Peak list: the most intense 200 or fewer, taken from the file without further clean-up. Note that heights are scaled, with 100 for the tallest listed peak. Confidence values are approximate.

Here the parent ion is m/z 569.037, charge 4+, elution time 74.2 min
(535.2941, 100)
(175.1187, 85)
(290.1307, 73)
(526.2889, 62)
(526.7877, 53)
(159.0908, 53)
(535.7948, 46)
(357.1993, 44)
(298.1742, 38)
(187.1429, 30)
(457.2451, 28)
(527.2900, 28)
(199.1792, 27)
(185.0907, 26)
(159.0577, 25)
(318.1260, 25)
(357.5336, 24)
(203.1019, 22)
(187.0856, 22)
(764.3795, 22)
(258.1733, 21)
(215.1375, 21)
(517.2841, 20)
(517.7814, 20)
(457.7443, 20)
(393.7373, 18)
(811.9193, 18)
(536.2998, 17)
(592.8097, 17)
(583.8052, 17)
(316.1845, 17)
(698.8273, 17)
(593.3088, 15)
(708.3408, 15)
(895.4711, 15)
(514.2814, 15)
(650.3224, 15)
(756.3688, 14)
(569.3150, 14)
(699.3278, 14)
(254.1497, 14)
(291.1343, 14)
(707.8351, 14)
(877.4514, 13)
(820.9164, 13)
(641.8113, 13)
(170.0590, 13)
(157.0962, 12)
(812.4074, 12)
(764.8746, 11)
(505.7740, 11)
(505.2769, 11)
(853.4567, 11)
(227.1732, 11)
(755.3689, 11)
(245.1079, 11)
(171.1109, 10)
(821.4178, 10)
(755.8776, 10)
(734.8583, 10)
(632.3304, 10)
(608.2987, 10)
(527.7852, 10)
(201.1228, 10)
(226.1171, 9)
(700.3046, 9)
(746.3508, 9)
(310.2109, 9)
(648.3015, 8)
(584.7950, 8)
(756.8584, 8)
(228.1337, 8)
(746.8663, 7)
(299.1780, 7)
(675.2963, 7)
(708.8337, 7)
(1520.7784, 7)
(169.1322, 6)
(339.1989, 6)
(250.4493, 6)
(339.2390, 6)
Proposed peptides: {"MWTTLLLDDDPADRDAIRR": "99%"}
Modified residues: none | Calculated mass: 2272.1270 Da | Backbone bonds with an ion: 10 of 18 | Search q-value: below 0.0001 | Source protein: Response regulatory domain-containing protein (NITMOv2_1168, A0A0K2G9R1)
Annotation: y9(2+) = 535.2941, y1 = 175.1187, a2 = 290.1307, y9-H2O(2+) = 526.2889, y9-H2O(2+) isotope = 526.7877, imm W = 159.0908, y9(2+) isotope = 535.7948, y9(3+) = 357.1993, internal TTL-H2O = 298.1742, internal TL-CO = 187.1429, y9-H2O(2+) 2nd isotope = 527.2900, internal LL-CO = 199.1792, internal TT-H2O = 185.0907, b2 = 318.1260, y9(3+) isotope = 357.5336, internal TT = 203.1019, y13(2+) = 764.3795, y4(2+) = 258.1733, internal TL = 215.1375, y6(2+) = 393.7373, y14-H2O(2+) = 811.9193, y9(2+) 2nd isotope = 536.2998, y10(2+) = 592.8097, y10-H2O(2+) = 583.8052, internal TTL = 316.1845, y12-H2O(2+) = 698.8273, y10(2+) isotope = 593.3088, y12(2+) isotope = 708.3408, y11(2+) = 650.3224, y12-H2O(2+) isotope = 699.3278, a2 isotope = 291.1343, y12(2+) = 707.8351, y14(2+) = 820.9164, y11-NH3(2+) = 641.8113, y14-NH3(2+) = 812.4074, y13(2+) isotope = 764.8746, internal LL = 227.1732, y13-H2O(2+) = 755.3689, y14(2+) isotope = 821.4178, y13-H2O(2+) isotope = 755.8776, internal TTL-H2O isotope = 299.1780

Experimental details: Sample: Nitrospira moscoviensis. Recorded for this sample: run type: fraction series; strain: M-1; genome: NZ_CP011801.1; material: cells; medium: NOB mineral salts medium with nitrite; setting: membrane bioreactor, steady state; extract: soluble protein fraction, high pH reversed-phase fractionated; fraction: high pH fraction 6. Peptides were produced with trypsin as the protease. MS used: Q Exactive.